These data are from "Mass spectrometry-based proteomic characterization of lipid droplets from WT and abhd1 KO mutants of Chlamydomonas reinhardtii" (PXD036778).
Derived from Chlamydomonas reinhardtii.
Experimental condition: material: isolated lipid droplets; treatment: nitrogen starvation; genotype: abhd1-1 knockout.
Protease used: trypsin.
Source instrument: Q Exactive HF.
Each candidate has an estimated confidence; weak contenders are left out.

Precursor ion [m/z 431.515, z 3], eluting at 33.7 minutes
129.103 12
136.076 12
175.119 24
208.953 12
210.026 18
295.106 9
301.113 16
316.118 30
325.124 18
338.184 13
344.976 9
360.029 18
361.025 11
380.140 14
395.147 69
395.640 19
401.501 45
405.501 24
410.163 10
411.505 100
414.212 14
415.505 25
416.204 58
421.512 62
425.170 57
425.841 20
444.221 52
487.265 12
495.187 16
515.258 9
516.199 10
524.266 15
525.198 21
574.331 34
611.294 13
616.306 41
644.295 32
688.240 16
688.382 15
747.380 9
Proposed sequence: SRAEAESWYR and a calcium ion in place of two protons (+37.947 Da), position not fixed by the fragments
ID confidence: fairly high, 90%
Identified fragments:
y1	175.119
y2	338.184
y3	524.266
y4	611.294
y6^2+	425.170
y8^2+	525.198
b4	444.221
b5	515.258
y8-H2O^2+	516.199
a5	487.265
p-NH3^3+	425.841
Imm-Y	136.076